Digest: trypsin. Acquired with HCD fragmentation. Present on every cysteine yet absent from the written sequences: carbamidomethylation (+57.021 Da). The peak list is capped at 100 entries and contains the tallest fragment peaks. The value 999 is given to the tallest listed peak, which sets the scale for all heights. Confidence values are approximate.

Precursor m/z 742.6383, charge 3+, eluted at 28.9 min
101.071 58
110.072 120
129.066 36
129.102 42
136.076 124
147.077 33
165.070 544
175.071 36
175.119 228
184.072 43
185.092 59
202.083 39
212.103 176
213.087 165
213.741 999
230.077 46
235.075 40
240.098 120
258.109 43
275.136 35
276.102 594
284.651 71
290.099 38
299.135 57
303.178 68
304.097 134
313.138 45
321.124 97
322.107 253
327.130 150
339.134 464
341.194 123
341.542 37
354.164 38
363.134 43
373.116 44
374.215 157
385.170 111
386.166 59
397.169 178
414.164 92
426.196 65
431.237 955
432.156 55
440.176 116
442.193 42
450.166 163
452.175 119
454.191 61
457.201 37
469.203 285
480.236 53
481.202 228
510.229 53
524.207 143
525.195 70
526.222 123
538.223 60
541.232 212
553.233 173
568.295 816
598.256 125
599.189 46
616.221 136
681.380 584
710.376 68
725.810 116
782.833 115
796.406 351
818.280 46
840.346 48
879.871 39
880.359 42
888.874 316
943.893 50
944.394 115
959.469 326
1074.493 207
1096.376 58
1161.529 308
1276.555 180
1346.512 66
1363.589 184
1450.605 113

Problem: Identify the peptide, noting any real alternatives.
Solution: SSM(ox)QPDNSSDSDYDLHGAQR - 99%

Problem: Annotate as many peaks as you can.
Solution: y4 = 431.237, y5 = 568.295, internal-M(ox)Q = 276.102, y6 = 681.380, y7 = 796.406, y8 = 959.469, y16^2 = 888.874, y10 = 1161.529, b3 = 322.107, y1 = 175.119, y9 = 1074.493, y12 = 1363.589, y11 = 1276.555, internal-PD = 213.087, b4 = 450.166, y3 = 374.215, internal-PDN = 327.130, internal-PDNSSD = 616.221, b3-H2O = 304.097, imm Y = 136.076, y6^2 = 341.194, imm H = 110.072, y13^2 = 725.810, y17-NH3^2 = 944.394, y14^2 = 782.833, internal-PDNS = 414.164, y5^2 = 284.651, y2 = 303.178, b4-CH4SO = 386.166, internal-PD-CO = 185.092, imm Q = 101.071, b4-H2O = 432.156, y8^2 = 480.236, y17-H2O^2 = 943.893, y15^2 = 840.346, internal-DN = 230.077, internal-NS-H2O = 184.072, b3-CH4SO = 258.109, internal-SM(ox)Q = 363.134, y16-NH3^2 = 880.359, internal-SM(ox) = 235.075, y16-H2O^2 = 879.871, internal-NS = 202.083, internal-SSD = 290.099, internal-GA = 129.066, b2 = 175.071, a2 = 147.077